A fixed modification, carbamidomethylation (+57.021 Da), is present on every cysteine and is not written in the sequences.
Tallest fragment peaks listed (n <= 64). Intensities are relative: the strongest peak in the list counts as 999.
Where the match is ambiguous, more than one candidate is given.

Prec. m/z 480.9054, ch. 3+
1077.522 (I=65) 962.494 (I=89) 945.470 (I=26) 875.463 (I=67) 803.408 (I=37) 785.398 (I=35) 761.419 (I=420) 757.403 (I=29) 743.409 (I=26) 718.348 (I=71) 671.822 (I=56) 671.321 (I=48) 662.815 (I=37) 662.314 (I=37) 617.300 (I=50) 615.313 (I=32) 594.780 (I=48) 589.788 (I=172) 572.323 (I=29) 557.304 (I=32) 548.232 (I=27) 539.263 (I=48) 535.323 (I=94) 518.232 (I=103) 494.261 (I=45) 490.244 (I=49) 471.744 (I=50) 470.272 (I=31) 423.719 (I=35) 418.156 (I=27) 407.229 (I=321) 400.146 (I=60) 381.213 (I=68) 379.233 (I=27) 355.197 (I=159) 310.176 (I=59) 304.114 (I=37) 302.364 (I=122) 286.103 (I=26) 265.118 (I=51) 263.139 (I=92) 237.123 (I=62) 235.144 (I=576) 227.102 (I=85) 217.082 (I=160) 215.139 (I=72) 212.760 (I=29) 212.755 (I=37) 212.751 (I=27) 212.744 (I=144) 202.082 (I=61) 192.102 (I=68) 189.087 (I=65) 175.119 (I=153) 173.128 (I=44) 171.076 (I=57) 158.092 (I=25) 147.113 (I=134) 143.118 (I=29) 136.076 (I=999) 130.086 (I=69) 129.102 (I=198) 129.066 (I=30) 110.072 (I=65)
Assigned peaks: 129.102 [y1-H2O], 130.086 [y1-NH3], 136.076 [immonium Y], 147.113 [y1], 189.087 [internal TD-CO], 202.082 [internal SN], 217.082 [internal TD], 227.102 [internal PE], 235.144 [a2], 237.123 [internal YT-CO], 263.139 [b2], 265.118 [internal YT], 286.103 [internal TDS-H2O], 304.114 [internal TDS], 310.176 [y2], 355.197 [internal PEK], 381.213 [y6^2], 407.229 [y3], 418.156 [internal TDSN], 535.323 [y4], 539.263 [y9^2], 548.232 [b5-H2O], 589.788 [y10^2], 615.313 [internal PEKPY], 662.314 [y11-H2O^2], 662.815 [y11-H2O^2 M+1], 671.321 [y11^2], 671.822 [y11^2 M+1], 743.409 [y6-H2O], 761.419 [y6], 875.463 [y7], 945.470 [y8-NH3], 962.494 [y8], 1077.522 [y9]
Rank 1: VYTDSNPEKPYK (0.99)
Molecular formula: C65H97N15O22; Precursor mass error: +0.8 ppm; Backbone bonds with an ion: 10 of 11; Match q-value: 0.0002; Neutral mass: 1439.694 Da

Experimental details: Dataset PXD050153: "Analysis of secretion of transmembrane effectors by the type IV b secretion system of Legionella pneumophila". Organism(s): Legionella pneumophila. Protease: trypsin. Acquisition: HCD on Q Exactive.